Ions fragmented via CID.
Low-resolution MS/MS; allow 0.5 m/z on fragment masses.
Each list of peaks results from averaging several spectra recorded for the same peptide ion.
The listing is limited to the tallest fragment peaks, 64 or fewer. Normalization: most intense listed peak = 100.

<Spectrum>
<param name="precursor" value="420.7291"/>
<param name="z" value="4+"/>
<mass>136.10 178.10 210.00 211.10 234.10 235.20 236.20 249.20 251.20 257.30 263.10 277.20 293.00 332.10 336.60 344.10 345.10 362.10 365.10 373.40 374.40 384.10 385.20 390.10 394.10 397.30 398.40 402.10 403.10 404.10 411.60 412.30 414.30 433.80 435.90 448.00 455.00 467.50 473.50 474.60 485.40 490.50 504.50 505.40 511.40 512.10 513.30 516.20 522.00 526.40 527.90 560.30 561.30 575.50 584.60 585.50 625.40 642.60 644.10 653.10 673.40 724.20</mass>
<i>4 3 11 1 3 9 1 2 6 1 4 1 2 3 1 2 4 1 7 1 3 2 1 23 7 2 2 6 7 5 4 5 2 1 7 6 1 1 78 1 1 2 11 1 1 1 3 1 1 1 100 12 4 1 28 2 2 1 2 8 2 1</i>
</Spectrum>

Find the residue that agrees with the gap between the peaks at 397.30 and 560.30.
The gap equals 163.00 and corresponds to tyrosine (Y), which has a residue mass of 163.06.

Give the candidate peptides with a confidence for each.
VYIHPFHLLYYSK - 0.99

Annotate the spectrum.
{"y2": 234.10, "y3": 397.30, "y4": 560.30, "y5": 673.40, "y9++": 584.60, "y9+++": 390.10, "y10++": 653.10, "y11+++": 473.50, "y12+++": 527.90, "b2": 263.10, "b4": 513.30, "b7++": 448.00, "b8++": 504.50, "a2": 235.20, "Y immonium": 136.10, "y4 M+1": 561.30}